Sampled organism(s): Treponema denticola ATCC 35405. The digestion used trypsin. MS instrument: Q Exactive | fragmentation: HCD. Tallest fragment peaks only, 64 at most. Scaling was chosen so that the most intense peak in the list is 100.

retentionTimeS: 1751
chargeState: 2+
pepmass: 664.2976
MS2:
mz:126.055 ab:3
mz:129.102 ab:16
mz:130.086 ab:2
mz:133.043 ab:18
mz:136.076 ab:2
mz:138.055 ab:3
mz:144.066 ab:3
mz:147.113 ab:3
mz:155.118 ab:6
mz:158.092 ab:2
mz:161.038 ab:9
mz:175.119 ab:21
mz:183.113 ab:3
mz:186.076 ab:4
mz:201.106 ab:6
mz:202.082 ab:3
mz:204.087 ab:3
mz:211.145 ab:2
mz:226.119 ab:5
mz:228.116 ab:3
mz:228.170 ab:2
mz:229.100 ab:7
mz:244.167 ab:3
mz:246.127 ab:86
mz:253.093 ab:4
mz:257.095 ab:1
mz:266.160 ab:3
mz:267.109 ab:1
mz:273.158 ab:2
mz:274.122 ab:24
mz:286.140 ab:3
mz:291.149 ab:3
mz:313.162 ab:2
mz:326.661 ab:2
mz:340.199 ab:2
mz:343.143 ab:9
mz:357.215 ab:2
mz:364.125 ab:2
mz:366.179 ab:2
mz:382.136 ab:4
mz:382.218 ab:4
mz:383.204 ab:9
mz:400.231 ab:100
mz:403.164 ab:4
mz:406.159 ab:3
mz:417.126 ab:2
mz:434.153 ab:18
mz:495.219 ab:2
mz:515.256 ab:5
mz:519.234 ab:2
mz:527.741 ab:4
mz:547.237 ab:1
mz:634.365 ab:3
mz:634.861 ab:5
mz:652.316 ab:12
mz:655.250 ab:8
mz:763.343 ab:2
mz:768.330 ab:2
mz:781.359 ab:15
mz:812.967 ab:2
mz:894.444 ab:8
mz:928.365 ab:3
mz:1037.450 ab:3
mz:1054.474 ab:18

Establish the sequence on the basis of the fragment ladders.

Precursor (2+) at m/z 664.2976: neutral mass 1326.581 Da.

y-ion ladder, read starting at the C-terminus, from H2O plus a proton (19.018):
y1 175.119: +156.101 = R
y3 400.231: +225.112 = a gap that fits P + Q (order open)
y4 515.256: +115.025 = D
y5 652.316: +137.060 = H
y6 781.359: +129.043 = E
y7 894.444: +113.085 = L/I
y8 1054.474: +160.030 = C(+57.02)
Whole peptide (MH+) minus the last y ion: 273.11 = a gap that fits C(+57.02) + L/I, or S + W (order open)

Here is the b series, read from the N-terminus and starting from a proton (1.007):
b2 274.122: +273.115 = a gap that fits C(+57.02) + L/I, or S + W (order open)
b3 434.153: +160.031 = C(+57.02)
b4 547.237: +113.084 = L/I
b(n) 928.365: +381.128 = unidentified residues
Interval from the last b ion to the full peptide (MH+ less H2O): 381.21 = unidentified residues

From these steps alone: <273.115>C(cam)LEHD<225.112>R. Mass does not tell L from I, so L stands for either.

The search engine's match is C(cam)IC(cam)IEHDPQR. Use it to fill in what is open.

273.115 = C(cam)I (calculated 273.115)
225.112 = PQ (calculated 225.111)
Its calculated mass is 1326.581 Da, and the precursor gives 1326.581.

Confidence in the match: 0.99
Fragment ions: 133.043 -> a1, 158.092 -> y1-17, 175.119 -> y1, 226.119 -> int PQ, 246.127 -> a2, 253.093 -> int HD, 267.109 -> int EH, 274.122 -> b2, 326.661 -> y5(2+), 364.125 -> int EHD-18, 382.136 -> int EHD, 382.218 -> y3-18, 383.204 -> y3-17, 400.231 -> y3, 403.164 -> int C(cam)IE, 406.159 -> a3, 434.153 -> b3, 495.219 -> int IEHD, 515.256 -> y4, 527.741 -> y8(2+), 547.237 -> b4, 652.316 -> y5, 763.343 -> y6-18, 781.359 -> y6, 894.444 -> y7, 928.365 -> b7, 1037.450 -> y8-17, 1054.474 -> y8